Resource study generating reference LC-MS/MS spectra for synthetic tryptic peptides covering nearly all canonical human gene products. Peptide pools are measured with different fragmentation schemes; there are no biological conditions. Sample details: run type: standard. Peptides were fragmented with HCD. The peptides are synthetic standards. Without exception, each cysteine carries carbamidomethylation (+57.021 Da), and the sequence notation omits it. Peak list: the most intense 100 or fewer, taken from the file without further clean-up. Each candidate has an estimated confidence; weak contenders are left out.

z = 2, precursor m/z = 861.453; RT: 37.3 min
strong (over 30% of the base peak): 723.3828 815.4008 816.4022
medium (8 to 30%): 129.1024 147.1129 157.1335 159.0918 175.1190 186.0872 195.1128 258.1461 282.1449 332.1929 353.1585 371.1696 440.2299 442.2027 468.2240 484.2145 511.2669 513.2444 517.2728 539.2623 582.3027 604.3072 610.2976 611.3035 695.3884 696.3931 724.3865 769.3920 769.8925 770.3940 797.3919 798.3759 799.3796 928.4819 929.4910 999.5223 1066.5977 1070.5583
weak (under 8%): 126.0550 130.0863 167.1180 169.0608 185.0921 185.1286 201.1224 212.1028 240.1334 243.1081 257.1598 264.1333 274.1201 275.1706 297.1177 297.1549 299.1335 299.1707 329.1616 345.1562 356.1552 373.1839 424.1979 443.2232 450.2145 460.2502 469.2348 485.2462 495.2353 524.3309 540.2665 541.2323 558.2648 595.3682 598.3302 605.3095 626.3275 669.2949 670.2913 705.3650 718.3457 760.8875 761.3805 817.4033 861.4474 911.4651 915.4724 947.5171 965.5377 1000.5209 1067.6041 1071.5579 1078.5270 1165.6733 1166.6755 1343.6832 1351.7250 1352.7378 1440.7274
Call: ALPPSWAALPNSGQGQK [99%]
Mods: none
Chemical formula: C77H120N22O23
Calculated mass: 1720.8897 Da
Intensity explained: 77%
Measured neutral mass: 1720.891 Da
Order taken from the database: A1-L2, P4-W6
What each peak is: 147.11 (y1); 275.17 (y2); 332.19 (y3); 460.25 (y4); 517.27 (y5); 604.31 (y6); 718.35 (y7); 815.40 (y8); 928.48 (y9); 999.52 (y10); 1070.56 (y11); 1440.73 (y14); 769.39 (y15++); 185.13 (b2); 723.38 (b7); 129.10 (y1-H2O); 130.09 (y1-NH3); 257.16 (y2-H2O); 258.15 (y2-NH3); 443.22 (y4-NH3); 797.39 (y8-H2O); 798.38 (y8-NH3); 911.47 (y9-NH3); 167.12 (b2-H2O); 705.37 (b7-H2O); 157.13 (a2); 695.39 (a7); 861.45 (p++); 185.09 (int(PS)); 186.09 (int(GQ)); 195.11 (int(PP)); 212.10 (int(PN)); 243.11 (int(GQG)); 264.13 (int(PPS-H2O)); 274.12 (int(SW)); 282.14 (int(PPS)); 299.13 (int(PNS)); 329.16 (int(WAA)); 345.16 (int(SWA)); 353.16 (int(PSW-H2O)); 356.16 (int(PNSG)); 371.17 (int(PSW)); 468.22 (int(PPSW)); 484.21 (int(PNSGQ)); 513.24 (int(PSWAA)); 539.26 (int(PPSWA)); 610.30 (int(PPSWAA)); 626.33 (int(PSWAAL)); 159.09 (immonium W); 540.27 (int(PPSWA) M+1); 605.31 (y6 M+1); 611.30 (int(PPSWAA) M+1); 696.39 (a7 M+1); 724.39 (b7 M+1); 769.89 (y15++ M+1); 770.39 (y15++ M+2); 799.38 (y8-NH3 M+1); 816.40 (y8 M+1); 817.40 (y8 M+2); 929.49 (y9 M+1); 1000.52 (y10 M+1); 1071.56 (y11 M+1)